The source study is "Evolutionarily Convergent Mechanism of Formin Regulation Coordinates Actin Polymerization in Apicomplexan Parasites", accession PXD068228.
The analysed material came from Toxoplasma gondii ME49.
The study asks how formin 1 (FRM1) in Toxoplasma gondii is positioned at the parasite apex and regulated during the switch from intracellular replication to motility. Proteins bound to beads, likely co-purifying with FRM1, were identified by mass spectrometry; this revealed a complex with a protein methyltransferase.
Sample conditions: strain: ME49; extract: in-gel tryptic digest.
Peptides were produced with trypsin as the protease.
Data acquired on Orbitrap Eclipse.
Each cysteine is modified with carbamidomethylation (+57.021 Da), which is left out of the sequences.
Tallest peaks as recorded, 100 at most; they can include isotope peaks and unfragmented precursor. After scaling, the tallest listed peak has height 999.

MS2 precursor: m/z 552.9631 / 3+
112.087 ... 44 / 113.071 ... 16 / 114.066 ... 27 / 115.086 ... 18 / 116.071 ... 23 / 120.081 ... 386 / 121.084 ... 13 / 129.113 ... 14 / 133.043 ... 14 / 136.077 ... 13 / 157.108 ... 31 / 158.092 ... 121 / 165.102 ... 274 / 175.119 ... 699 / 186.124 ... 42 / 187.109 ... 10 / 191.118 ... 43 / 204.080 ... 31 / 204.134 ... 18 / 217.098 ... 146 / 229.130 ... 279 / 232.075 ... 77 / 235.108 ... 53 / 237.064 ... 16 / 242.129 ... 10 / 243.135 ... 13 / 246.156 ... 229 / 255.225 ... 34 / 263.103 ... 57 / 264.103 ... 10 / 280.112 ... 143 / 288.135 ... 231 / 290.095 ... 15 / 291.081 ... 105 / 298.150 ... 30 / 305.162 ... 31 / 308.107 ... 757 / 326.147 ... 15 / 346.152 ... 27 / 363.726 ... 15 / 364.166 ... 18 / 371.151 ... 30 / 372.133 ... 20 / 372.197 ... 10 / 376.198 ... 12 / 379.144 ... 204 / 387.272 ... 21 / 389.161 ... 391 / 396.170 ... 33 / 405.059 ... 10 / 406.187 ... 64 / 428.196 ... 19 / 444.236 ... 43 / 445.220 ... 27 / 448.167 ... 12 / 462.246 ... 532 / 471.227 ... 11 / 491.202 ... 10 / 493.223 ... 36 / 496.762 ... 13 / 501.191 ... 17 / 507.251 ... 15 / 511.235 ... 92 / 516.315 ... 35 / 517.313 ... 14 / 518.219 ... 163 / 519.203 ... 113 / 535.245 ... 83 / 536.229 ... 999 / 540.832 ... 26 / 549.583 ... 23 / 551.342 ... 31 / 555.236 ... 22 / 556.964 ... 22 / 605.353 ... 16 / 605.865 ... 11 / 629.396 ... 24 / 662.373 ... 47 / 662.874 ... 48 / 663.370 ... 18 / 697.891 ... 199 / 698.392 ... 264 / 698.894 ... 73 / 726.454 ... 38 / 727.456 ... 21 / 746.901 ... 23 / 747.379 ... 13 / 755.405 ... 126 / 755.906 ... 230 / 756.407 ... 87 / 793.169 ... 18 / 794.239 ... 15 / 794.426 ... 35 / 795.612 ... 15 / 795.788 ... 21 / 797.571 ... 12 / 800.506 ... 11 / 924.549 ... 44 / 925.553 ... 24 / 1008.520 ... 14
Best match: FDANERPTPLEIVR (prob. 0.99)
Modified residues: none; Elemental formula: C73H117N21O23; Calculated mass: 1655.8631 Da; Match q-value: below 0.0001; Source protein: Rhoptry kinase family protein ROP26 (Incomplete catalytic triad) (ROP26, A0A125YSW0); Position in protein: 413-426; Neutral mass: 1655.867 Da; Order taken from the database: P7-T8, I12-V13
Interpreted peaks: 112.09 immonium R-NH3 | 120.08 immonium F | 121.08 immonium F iso1 | 129.11 immonium R | 157.11 y1-H2O | 158.09 y1-NH3 | 175.12 y1 | 235.11 a2 | 263.10 b2 | 264.10 b2 iso1 | 363.73 y6²⁺ | 387.27 y3 | 516.32 y4 | 540.83 y9²⁺ | 605.35 y10²⁺ | 629.40 y5 | 662.37 y11²⁺ | 662.87 y11²⁺ iso1 | 663.37 y11²⁺ iso2 | 697.89 y12²⁺ | 698.39 y12²⁺ iso1 | 698.89 y12²⁺ iso2 | 726.45 y6 | 727.46 y6 iso1 | 746.90 y13-NH3²⁺ | 755.41 y13²⁺ | 924.55 y8 | 925.55 y8 iso1